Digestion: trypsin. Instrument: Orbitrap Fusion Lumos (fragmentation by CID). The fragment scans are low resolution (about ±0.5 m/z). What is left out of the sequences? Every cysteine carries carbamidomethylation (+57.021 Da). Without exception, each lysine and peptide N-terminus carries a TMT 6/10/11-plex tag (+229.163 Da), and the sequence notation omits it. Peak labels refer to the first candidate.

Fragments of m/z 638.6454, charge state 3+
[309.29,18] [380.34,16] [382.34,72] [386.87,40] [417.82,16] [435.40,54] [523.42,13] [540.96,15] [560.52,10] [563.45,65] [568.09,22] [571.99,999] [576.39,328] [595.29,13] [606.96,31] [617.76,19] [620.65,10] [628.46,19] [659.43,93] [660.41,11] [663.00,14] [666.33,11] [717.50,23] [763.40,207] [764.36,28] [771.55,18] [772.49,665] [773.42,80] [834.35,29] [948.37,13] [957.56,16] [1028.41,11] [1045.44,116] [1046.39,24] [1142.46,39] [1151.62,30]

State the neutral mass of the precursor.
1912.914 Da, from (m/z − 1.00728) × 3.

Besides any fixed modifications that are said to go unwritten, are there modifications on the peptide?
No reportable modification.

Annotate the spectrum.
y4 595.29
y5 666.33
y6 763.40
y6²⁺ 382.34
y7 834.35
y9 1045.44
y10 1142.46
y10²⁺ 571.99
b3 659.43
b4 772.49
b4²⁺ 386.87
b8 1151.62
b8²⁺ 576.39
b3 M+1 660.41
y6 M+1 764.36
b4 M+1 773.42
y9 M+1 1046.39

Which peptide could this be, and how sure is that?
EWNLPPNAPACMER (very strong)

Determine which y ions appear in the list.
y4, y5, y6, y7, y9 and y10.